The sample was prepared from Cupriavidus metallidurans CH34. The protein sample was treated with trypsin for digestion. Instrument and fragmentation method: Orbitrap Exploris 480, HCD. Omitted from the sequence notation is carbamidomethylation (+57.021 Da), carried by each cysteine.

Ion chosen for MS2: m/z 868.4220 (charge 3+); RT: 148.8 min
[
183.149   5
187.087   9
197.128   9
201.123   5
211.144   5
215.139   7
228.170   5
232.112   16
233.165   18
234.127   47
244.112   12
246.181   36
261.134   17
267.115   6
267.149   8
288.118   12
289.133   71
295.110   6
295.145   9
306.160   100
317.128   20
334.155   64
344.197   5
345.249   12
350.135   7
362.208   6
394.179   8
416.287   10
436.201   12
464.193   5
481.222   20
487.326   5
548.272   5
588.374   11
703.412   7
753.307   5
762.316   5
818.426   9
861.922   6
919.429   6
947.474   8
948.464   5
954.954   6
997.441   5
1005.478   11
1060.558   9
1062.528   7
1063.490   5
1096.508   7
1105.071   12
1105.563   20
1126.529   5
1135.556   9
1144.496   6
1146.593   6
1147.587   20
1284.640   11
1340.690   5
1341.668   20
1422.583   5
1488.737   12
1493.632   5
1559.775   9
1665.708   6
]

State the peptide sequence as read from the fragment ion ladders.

Given a precursor m/z of 868.4220 and a charge of 3+, the neutral mass equals 2602.244 Da.

y series (read from the C-terminus; start 19.018, water plus a proton):
y2 246.181: +227.163 = possibly K + V
y3 345.249: +99.068 = V
y4 416.287: +71.038 = A
y5 487.326: +71.039 = A
y6 588.374: +101.048 = T
y7 703.412: +115.038 = D
y8 818.426: +115.014 = tentatively D
y9 947.474: +129.048 = E
y10 1060.558: +113.084 = L/I
y11 1147.587: +87.029 = S
y12 1284.640: +137.053 = H
y13 1341.668: +57.028 = G
y14 1488.737: +147.069 = F
y15 1559.775: +71.038 = A
What remains between the final y ion and the whole peptide (MH+)? 1043.48 = an unread stretch

b series (read from the N-terminus; start 1.007, a proton):
b2 334.155: +333.148 = possibly F + W
b3 481.222: +147.067 = F

Across the two ladders, b 481.222 to the complement of y 1559.775: 563.26 = an unread stretch

Putting the steps together: <gap 333.148>F<gap 563.26>AFGHSLE<gap 115.014>DTAAV<gap 227.163>. This is not a full sequence. Read L as L or I.

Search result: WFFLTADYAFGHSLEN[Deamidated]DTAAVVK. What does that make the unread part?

- WF: calculated 333.148, observed 333.148
- LTADY: calculated 563.259, observed 563.26
- N[Deamidated]: calculated 115.027, observed 115.014
- VK: calculated 227.163, observed 227.163
The whole peptide comes to 2602.238 Da, against 2602.244 measured.

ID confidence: almost certain
Fragment matches:
246.18  y2
345.25  y3
416.29  y4
487.33  y5
588.37  y6
703.41  y7
818.43  y8
947.47  y9
1060.56  y10
1147.59  y11
1284.64  y12
1341.67  y13
1488.74  y14
1559.78  y15
861.92  y16++
919.43  y17++
954.95  y18++
1005.48  y19++
1135.56  y21++
334.16  b2
481.22  b3
228.17  y2-H2O
306.16  a2
197.13  internal LT-H2O
201.12  internal SL
215.14  internal LT
267.15  internal FF-CO
288.12  internal TAD
295.15  internal FF
344.20  internal FLT-H2O
350.14  internal ADY
362.21  internal FLT